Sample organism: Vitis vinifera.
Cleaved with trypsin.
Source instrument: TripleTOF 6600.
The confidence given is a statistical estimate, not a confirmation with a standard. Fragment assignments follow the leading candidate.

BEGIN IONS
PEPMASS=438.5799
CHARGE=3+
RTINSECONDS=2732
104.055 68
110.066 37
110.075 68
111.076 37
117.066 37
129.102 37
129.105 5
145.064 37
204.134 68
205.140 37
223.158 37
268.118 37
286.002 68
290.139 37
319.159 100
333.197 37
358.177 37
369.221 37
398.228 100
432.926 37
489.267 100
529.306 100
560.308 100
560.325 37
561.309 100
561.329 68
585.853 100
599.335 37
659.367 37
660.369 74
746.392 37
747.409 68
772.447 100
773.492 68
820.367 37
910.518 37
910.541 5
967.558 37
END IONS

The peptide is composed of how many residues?
The peptide has 13 residues.

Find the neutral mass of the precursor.
It is 1312.718 Da, since (m/z − 1.00728) × 3 gives that value.

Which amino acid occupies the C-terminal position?
K = lysine.

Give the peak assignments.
[(204.134, "y_2"), (319.159, "y_3"), (489.267, "y_5"), (560.308, "y_6"), (659.367, "y_7"), (772.447, "y_8"), (145.064, "b_2"), (129.102, "y_1-18"), (117.066, "a_2")]

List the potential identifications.
GSLFHLVAGLDGK
Posterior probability: 99%

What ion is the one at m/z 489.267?
That peak, m/z 489.267, is y_5: the last 5 residues (GLDGK), charge 1+.